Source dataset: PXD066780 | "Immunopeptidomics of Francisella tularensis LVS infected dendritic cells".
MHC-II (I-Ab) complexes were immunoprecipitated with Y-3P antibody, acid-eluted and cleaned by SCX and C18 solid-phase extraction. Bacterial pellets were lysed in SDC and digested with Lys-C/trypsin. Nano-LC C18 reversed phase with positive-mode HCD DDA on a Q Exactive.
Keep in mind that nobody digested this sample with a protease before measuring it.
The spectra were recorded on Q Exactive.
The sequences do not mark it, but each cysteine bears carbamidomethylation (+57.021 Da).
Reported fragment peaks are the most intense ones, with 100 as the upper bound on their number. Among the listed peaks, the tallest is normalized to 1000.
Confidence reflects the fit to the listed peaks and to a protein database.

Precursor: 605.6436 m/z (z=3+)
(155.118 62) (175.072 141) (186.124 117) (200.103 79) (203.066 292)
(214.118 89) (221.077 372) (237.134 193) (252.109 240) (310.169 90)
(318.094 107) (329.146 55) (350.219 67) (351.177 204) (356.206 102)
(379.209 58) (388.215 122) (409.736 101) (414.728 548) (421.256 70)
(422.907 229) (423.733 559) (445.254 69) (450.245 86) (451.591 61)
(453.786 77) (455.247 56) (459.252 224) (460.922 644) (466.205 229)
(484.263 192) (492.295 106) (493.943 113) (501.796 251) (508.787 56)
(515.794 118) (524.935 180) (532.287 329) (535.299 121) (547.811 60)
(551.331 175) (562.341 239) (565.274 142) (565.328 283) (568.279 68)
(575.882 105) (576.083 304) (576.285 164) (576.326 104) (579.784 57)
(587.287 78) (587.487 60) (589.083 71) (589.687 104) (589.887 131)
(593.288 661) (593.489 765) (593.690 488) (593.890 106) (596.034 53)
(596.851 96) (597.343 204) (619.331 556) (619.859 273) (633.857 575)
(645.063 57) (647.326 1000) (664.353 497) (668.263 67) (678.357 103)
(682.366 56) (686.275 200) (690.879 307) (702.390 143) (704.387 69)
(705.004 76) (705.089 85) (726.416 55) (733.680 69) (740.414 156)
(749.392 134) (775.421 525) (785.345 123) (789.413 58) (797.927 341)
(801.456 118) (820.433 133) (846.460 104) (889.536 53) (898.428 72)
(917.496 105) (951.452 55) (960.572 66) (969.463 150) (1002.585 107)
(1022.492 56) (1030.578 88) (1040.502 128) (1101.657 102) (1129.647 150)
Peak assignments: int NV-CO at 186.124; b2 at 200.103; y2-H2O at 203.066; int NV at 214.118; y2 at 221.077; int VH at 237.134; int HN at 252.109; y3-H2O at 318.094; int NVD at 329.146; int IVH at 350.219; int VHN at 351.177; b3 at 356.206; b7-H2O 2+ at 379.209; b7 2+ at 388.215; b8-H2O 2+ at 414.728; int AIVH at 421.256; b8 2+ at 423.733; b9-H2O 2+ at 450.245; b9 2+ at 459.252; int HNVD at 466.205; b5 at 484.263; b10 2+ at 515.794; b11 2+ at 565.328; y11-NH3 2+ at 576.285; a6 at 619.331; b12 2+ at 633.857; b6 at 647.326; y6-H2O at 668.263; b13-NH3 2+ at 682.366; y6 at 686.275; b13 2+ at 690.879; b14 2+ at 740.414; b7 at 775.421; y7 at 785.345; b15-NH3 2+ at 789.413; b15 2+ at 797.927; b8 at 846.460; y8 at 898.428; b9 at 917.496; y9-H2O at 951.452; y9 at 969.463; a10 at 1002.585; y10-H2O at 1022.492; b10 at 1030.578; y10 at 1040.502; a11 at 1101.657; b11 at 1129.647
Proposed peptide: AQRAGYKAAIVHNVDSD (99%)
Formula: C77H123N25O26
Monoisotopic mass: 1813.9071 Da
Mass error: +1.0 ppm
Share of listed intensity explained: 53%
Cleavages seen: 13 of 16
From protein: E3 ubiquitin-protein ligase RNF13 (Rnf13, O54965)
Position in protein: 111-127
Organism: Mus musculus
Precursor neutral mass: 1813.909 Da
Stretches of unproven order: A1-Q2, A4-G5, S16-D17